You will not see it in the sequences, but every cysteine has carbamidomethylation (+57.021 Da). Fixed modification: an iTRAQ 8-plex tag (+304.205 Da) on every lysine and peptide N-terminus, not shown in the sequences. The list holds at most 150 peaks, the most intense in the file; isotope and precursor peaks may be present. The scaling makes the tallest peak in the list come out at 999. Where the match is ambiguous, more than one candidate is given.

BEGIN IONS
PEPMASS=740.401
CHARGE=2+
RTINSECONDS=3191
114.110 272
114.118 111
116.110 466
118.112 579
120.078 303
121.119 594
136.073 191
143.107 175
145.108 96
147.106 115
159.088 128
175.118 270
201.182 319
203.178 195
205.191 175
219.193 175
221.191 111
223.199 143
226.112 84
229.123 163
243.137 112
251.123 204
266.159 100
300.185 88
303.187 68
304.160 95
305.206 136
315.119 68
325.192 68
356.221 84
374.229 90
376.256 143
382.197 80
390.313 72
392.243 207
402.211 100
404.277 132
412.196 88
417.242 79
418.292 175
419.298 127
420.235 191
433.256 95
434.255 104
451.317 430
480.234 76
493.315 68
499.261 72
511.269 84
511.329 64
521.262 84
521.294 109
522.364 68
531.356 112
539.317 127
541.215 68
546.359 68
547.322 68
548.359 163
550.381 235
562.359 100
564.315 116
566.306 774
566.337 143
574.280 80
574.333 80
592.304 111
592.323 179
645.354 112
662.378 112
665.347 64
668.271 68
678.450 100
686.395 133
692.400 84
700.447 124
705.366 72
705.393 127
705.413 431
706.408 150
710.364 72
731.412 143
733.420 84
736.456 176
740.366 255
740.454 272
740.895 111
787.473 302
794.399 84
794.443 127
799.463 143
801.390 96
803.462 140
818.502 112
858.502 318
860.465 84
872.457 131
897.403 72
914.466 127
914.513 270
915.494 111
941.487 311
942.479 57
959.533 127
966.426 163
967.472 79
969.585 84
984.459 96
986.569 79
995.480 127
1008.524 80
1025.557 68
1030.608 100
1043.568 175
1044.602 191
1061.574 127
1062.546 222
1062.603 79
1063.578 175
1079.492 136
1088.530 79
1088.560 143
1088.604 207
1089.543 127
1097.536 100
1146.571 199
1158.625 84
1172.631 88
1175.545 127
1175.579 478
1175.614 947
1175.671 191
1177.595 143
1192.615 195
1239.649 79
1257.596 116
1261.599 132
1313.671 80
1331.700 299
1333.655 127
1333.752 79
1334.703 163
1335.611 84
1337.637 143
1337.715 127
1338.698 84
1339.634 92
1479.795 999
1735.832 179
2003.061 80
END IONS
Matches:
- SFFLDFMLR - 99%
Modified residues: only the fixed ones; Molecular formula: C64[13C]7H106N15[15N]O16S; Explained intensity: 24%; Backbone bonds with an ion: 8 of 8; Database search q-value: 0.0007; Taxon: Felis catus; Observed mass: 1478.787 Da
Peak annotations: 114.110 tag reporter, 114.118 tag reporter, 116.110 tag reporter, 118.112 tag reporter, 121.119 tag reporter, 175.118 y1, 392.243 b1, 402.211 y3-NH3, 521.294 b2-H2O, 539.317 b2, 566.306 y4, 686.395 b3, 799.463 b4, 941.487 y7, 1043.568 b6-H2O, 1061.574 b6, 1088.560 y8, 1192.615 b7, 1479.795 prec

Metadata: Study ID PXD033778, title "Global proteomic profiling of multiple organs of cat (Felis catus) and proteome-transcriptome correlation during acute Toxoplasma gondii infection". Sampled organism(s): Felis catus. Sample details: time: 7 days post-infection. The peptides come from proteins digested with trypsin. For these measurements the instrument was TripleTOF 5600.